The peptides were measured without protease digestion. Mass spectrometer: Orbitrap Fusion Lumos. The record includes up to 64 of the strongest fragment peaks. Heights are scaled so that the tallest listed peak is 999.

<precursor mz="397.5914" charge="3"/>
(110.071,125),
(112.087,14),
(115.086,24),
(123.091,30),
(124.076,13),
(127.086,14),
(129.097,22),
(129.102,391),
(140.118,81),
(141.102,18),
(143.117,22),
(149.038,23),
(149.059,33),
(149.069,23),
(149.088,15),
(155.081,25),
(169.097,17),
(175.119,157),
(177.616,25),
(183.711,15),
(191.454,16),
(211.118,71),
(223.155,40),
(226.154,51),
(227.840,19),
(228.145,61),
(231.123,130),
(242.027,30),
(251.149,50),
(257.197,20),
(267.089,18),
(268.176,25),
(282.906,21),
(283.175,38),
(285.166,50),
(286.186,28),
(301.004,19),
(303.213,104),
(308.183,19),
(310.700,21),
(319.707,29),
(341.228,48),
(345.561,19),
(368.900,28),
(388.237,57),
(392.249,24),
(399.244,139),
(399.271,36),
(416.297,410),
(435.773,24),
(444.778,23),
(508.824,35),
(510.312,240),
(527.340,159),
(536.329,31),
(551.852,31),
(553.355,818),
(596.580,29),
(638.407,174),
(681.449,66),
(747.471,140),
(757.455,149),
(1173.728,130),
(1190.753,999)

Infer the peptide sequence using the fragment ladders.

Precursor record: m/z 397.5914 | charge 3+ | neutral mass 1189.752 Da.

y series read C-terminus first; origin at water plus a proton (19.018):
y1 175.119: +156.101 = R
y2 303.213: +128.094 = K
y3 416.297: +113.084 = L/I
y4 553.355: +137.058 = H
y5 681.449: +128.094 = K
Step from the final y ion to the whole peptide (MH+): 509.31 = an unread stretch

b ions read from the N-terminal end; the starting point is a proton (1.007):
b2 228.145: +227.138 = a gap that could be A + R, or L/I + N, or Q + V
b3 285.166: +57.021 = G
b5 510.312: +225.146 = a gap that could be K + P
b6 638.407: +128.095 = K

Together the steps give [gap 227.138]G[gap 225.146]KHLKR, with each open stretch written as its mass. L stands for leucine or isoleucine, which have the same mass.

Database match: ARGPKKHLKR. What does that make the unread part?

227.138: AR, 227.138 by calculation
225.146: PK, 225.148 by calculation
Calculated mass 1189.752 Da; observed 1189.752 Da.

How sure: 99%
Peak assignments: 110.071 -> H immonium | 112.087 -> R-NH3 immonium | 127.086 -> internal-GP-CO | 155.081 -> internal-GP | 175.119 -> y1+ | 211.118 -> b2-NH3+ | 223.155 -> internal-HL-CO | 226.154 -> internal-PK | 228.145 -> b2+ | 251.149 -> internal-HL | 257.197 -> internal-KK | 283.175 -> internal-GPK | 285.166 -> b3+ | 286.186 -> y2-NH3+ | 303.213 -> y2+ | 310.700 -> b6-H2O++ | 319.707 -> b6++ | 341.228 -> y5++ | 388.237 -> b7++ | 399.271 -> y3-NH3+ | 416.297 -> y3+ | 435.773 -> b8-H2O++ | 444.778 -> b8++ | 508.824 -> b9++ | 510.312 -> b5+ | 536.329 -> y4-NH3+ | 551.852 -> y9-NH3++ | 553.355 -> y4+ | 638.407 -> b6+ | 681.449 -> y5+ | 757.455 -> b7-H2O+ | 1190.753 -> precursor+